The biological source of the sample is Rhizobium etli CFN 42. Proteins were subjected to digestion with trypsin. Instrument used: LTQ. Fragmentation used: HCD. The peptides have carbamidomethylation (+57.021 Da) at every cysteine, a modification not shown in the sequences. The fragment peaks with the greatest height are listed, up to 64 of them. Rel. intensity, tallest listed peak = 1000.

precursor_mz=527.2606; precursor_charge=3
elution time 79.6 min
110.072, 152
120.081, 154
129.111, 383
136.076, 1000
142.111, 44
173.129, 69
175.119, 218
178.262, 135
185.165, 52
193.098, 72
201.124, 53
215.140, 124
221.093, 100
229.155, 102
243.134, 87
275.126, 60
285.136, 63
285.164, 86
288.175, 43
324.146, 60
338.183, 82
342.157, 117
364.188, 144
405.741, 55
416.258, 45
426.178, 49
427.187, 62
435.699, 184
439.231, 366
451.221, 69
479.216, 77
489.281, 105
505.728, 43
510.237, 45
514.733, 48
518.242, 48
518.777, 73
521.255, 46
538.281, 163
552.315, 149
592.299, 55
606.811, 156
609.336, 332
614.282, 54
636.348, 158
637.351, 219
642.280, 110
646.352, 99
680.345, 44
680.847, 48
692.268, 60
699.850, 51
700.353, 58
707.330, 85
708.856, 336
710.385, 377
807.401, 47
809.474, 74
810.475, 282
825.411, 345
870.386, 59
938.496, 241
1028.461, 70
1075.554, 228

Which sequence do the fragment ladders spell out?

The precursor sits at m/z 527.2606 with charge 3+, so the neutral mass is 1578.760 Da.

y fragments, read from the C-terminus, starting with one water and one proton (19.018):
y1 175.119: +156.101 = R
y2 338.183: +163.064 = Y
y3 439.231: +101.048 = T
y4 552.315: +113.084 = L/I
y5 609.336: +57.021 = G
y6 710.385: +101.049 = T
y7 825.411: +115.026 = D
y8 938.496: +113.085 = L/I
y9 1075.554: +137.058 = H
Whole peptide (MH+) minus the last y ion: 504.21 = residues left unassigned

b ladder, read from the N-terminal end, beginning with a proton (1.007):
b2 221.093: +220.086 = a gap that could be G + Y
b ion 642.280: +421.187 = residues left unassigned
b ion 870.386: +228.106 = a gap that could be D + L/I, or E + V, or M + P
b ion 1028.461: +158.075 = a gap that could be A + S, or G + T

From b 221.093, y 1075.554 and the neutral mass: 284.13 = a gap that could be F + H

Result: <gap 220.086><gap 284.13>HLDTGLTYR, incomplete where a mass is shown. L is written for L/I.

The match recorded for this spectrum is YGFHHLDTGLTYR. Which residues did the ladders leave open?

220.086 Da is YG, whose residues add up to 220.085.
284.13 Da is FH, whose residues add up to 284.127.
Calculated mass 1578.758 Da; observed 1578.760 Da.

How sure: 0.99
Peaks accounted for:
m/z 110.072: imm(H)
m/z 120.081: imm(F)
m/z 136.076: imm(Y)
m/z 175.119: y1
m/z 193.098: a2
m/z 215.140: internal LT
m/z 221.093: b2
m/z 275.126: internal HH
m/z 285.136: internal FH
m/z 338.183: y2
m/z 342.157: internal GFH
m/z 435.699: b7^2
m/z 439.231: y3
m/z 479.216: internal GFHH
m/z 505.728: b9-18^2
m/z 514.733: b9^2
m/z 521.255: parent-18^3
m/z 538.281: y9^2
m/z 552.315: y4
m/z 606.811: y10^2
m/z 609.336: y5
m/z 614.282: a5
m/z 642.280: b5
m/z 680.345: y11^2
m/z 680.847: y11^2 M+1
m/z 699.850: y12-18^2
m/z 700.353: y12-18^2 M+1
m/z 708.856: y12^2
m/z 710.385: y6
m/z 807.401: y7-18
m/z 825.411: y7
m/z 870.386: b7
m/z 938.496: y8
m/z 1028.461: b9
m/z 1075.554: y9